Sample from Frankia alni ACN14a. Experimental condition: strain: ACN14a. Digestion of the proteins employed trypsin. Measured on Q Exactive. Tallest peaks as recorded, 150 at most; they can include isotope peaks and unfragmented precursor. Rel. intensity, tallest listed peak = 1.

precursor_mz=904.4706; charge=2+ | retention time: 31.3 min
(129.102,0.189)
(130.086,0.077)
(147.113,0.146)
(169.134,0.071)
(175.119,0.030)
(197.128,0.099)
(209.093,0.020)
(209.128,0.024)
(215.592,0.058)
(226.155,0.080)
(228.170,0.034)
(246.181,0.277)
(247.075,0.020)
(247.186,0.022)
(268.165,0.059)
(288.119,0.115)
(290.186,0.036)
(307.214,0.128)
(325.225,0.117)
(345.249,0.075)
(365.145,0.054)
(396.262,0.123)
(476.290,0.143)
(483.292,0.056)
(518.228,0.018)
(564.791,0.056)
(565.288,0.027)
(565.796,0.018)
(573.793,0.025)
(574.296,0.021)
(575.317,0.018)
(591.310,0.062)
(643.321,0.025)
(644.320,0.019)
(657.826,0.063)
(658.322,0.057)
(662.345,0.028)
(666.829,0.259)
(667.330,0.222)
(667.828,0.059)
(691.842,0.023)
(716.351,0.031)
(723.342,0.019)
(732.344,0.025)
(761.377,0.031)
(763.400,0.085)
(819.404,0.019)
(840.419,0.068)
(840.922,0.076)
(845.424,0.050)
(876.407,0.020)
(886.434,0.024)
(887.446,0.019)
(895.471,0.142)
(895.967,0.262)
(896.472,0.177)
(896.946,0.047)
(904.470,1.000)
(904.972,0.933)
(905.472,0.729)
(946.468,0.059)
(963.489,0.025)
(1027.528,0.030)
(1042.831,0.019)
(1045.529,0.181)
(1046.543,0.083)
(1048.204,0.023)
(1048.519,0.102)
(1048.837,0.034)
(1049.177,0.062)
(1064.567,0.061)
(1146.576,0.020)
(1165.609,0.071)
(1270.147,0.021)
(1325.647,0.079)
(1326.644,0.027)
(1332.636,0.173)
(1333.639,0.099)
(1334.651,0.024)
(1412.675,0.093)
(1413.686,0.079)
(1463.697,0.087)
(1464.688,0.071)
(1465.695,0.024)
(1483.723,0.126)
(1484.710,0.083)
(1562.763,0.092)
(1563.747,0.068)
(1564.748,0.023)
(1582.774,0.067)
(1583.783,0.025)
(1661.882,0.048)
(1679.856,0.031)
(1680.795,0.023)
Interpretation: KPVASC[+57.0215]TTTVTADMVVK
Confidence: secure
Molecular formula: C76H134N20O26S2 | Calculated monoisotopic mass: 1806.9220 Da | Share of listed intensity explained: 88% | Observed mass: 1806.927 Da
Peak annotations:
- y1, 147.113
- y2, 246.181
- y3, 345.249
- y4, 476.290
- y5, 591.310
- y6, 662.345
- y7, 763.400
- y10, 1064.567
- y11, 1165.609
- y12, 1325.647
- y13, 1412.675
- y14, 1483.723
- y15, 1582.774
- y16, 1679.856
- y16++, 840.419
- b2, 226.155
- b3, 325.225
- b4, 396.262
- b5, 483.292
- b6, 643.321
- b8, 845.424
- b9, 946.468
- b10, 1045.529
- b11, 1146.576
- b11++, 573.793
- b13, 1332.636
- b13++, 666.829
- b14, 1463.697
- b14++, 732.344
- b15, 1562.763
- y1-H2O, 129.102
- y1-NH3, 130.086
- y2-H2O, 228.170
- b2-NH3, 209.128
- b3-H2O, 307.214
- b10-H2O, 1027.528
- b11-H2O++, 564.791
- b13-H2O++, 657.826
- b14-H2O++, 723.342
- prec-H2O++, 895.471
- prec-NH3++, 895.967
- prec++, 904.470
- int(PV-CO), 169.134
- int(PV), 197.128
- int(DM), 247.075
- int(PVA), 268.165
- int(TAD), 288.119
- y2 13C, 247.186
- b11-H2O++ 13C, 565.288
- b11++ 13C, 574.296
- b6 13C, 644.320
- b13-H2O++ 13C, 658.322
- b13++ 13C, 667.330
- b13++ 13C2, 667.828
- y16++ 13C, 840.922
- prec-NH3++ 13C, 896.472
- prec++ 13C, 904.972
- prec++ 13C2, 905.472
- y12 13C, 1326.644
- b13 13C, 1333.639
- b13 13C2, 1334.651
- y13 13C, 1413.686
- b14 13C, 1464.688
- b14 13C2, 1465.695
- y15 13C, 1583.783